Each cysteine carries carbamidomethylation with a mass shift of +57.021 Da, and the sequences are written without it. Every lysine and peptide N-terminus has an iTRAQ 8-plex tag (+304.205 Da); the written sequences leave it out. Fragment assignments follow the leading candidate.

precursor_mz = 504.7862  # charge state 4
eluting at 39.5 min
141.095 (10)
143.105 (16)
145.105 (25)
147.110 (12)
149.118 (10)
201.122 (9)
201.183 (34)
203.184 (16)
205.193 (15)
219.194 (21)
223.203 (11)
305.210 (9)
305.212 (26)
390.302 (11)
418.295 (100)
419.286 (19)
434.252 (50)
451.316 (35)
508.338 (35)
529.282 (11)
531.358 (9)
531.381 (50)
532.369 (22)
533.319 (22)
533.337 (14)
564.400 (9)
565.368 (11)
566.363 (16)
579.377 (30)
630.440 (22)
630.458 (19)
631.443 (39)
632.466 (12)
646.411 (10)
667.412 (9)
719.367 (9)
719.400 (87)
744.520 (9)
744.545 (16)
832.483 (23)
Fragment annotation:
- y9 2+, 529.282
- b1, 434.252
- b2, 533.319
- b3, 646.411
- cleaved tag, 305.212
Assignment: EVLEALGEVMVNRPR (90%)
PTMs: only the fixed ones
Molecular formula: C80[13C]7H150N25[15N]O26S
Monoisotopic mass: 2015.1140 Da
Error: +0.8 ppm
Share of listed intensity explained: 13%
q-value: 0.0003
From protein: ABC transporter domain-containing protein (ABCF1, A0ABI7ZVV5)
Organism: Felis catus
Observed mass: 2015.116 Da
Order not fixed by the main ion series: E4-L6, G7-R15

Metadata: This one is from Felis catus. Conditions of this sample: time: 7 days post-infection. Protease used: trypsin. Spectrometer: TripleTOF 5600.